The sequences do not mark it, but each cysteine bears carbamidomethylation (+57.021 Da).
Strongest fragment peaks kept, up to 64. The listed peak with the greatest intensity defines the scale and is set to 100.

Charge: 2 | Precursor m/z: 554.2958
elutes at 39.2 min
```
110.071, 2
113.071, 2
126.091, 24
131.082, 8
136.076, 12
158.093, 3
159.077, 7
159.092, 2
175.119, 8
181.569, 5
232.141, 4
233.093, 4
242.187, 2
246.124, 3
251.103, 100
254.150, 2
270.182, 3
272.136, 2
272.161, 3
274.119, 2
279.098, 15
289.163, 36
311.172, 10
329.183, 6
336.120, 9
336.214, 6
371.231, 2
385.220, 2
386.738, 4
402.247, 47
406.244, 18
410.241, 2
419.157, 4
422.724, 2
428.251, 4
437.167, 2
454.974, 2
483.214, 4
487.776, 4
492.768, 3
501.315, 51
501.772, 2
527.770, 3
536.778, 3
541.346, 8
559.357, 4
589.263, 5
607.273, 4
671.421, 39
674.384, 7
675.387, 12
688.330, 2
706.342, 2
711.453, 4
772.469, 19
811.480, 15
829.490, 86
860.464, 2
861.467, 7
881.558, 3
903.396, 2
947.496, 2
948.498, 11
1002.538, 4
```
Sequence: DYGTK[Acetyl]VLGGR
P(correct): 99%
PTMs: acetylation on K5; Formula: C48H78N14O16; Calculated monoisotopic mass: 1106.5720 Da; Error: +4.5 ppm; Backbone bonds with an ion: 8 of 9; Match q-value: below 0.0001; Protein: Myosin-5 (MYO5, Q04439); Taxon: Saccharomyces cerevisiae; Observed mass: 1106.577 Da
Fragment annotation: 126.091 -> immonium K(ac)-17, 131.082 -> internal GT-28, 136.076 -> immonium Y, 158.093 -> y1-17, 159.077 -> internal GT, 175.119 -> y1, 232.141 -> y2, 242.187 -> internal K[Acetyl]V-28, 251.103 -> a2, 254.150 -> internal TK[Acetyl]-18, 270.182 -> internal K[Acetyl]V, 272.136 -> y3-17, 272.161 -> internal TK[Acetyl], 279.098 -> b2, 289.163 -> y3, 311.172 -> internal GTK[Acetyl]-18, 329.183 -> internal GTK[Acetyl], 336.120 -> b3, 336.214 -> y6^2, 371.231 -> internal TK[Acetyl]V, 385.220 -> y4-17, 386.738 -> y7^2, 402.247 -> y4, 406.244 -> y8-18^2, 419.157 -> b4-18, 428.251 -> internal GTK[Acetyl]V, 437.167 -> b4, 487.776 -> y9-18^2, 501.315 -> y5, 589.263 -> b5-18, 607.273 -> b5, 671.421 -> y6, 688.330 -> b6-18, 706.342 -> b6, 772.469 -> y7, 811.480 -> y8-18, 829.490 -> y8

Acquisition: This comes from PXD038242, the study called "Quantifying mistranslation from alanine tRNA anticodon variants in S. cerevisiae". The analysed material came from Saccharomyces cerevisiae. Sample details: material: cells; medium: medium lacking leucine and uracil. Proteolysis was carried out with trypsin. MS2 spectra: HCD, acquired on Orbitrap Eclipse.